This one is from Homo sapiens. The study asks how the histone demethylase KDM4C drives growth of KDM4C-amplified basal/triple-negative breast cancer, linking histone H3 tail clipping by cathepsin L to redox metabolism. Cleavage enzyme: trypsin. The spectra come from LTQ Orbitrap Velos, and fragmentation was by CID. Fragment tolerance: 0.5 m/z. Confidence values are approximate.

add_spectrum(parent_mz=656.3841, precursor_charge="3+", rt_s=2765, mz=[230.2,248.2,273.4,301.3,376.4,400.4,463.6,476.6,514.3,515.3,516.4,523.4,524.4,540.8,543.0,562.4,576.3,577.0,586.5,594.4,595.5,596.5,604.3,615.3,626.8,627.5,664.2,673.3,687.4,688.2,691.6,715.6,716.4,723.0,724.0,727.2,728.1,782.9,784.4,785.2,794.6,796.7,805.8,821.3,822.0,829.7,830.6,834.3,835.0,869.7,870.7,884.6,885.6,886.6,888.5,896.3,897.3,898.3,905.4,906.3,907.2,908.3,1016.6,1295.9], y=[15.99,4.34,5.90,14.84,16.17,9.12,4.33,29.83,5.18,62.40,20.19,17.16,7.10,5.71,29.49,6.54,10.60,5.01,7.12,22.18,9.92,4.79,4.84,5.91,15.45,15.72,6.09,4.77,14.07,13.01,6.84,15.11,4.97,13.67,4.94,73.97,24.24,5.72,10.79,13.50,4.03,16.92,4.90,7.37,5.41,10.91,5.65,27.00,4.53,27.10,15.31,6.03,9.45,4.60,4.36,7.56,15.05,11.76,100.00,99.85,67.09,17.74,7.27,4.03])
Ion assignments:
376.4 → y1
523.4 → y2
594.4 → y3
476.6 → y4++
540.8 → y5++
576.3 → y6++
626.8 → y7++
691.6 → y8++
727.2 → y9++
784.4 → y10++
834.3 → y11++
301.3 → b1
400.4 → b2
515.3 → b3
586.5 → b4
715.6 → b5
1016.6 → b8
723.0 → b10++
796.7 → b11++
687.4 → b9++ or a5
516.4 → b3 isotope
524.4 → y2 isotope
595.5 → y3 isotope
716.4 → b5 isotope
Best match: (tmt)-AVDAETAEK(tmt)AFK(tmt)
How sure: 99%
Modified residues: a TMT 6/10/11-plex tag on the N-terminus, a TMT 6/10/11-plex tag on K9 and a TMT 6/10/11-plex tag on K12
Source protein: Immunoglobulin G-binding protein G (spg, P06654)
Species: Streptococcus sp.
Measured neutral mass: 1966.130 Da
Residues whose order the peaks leave open: none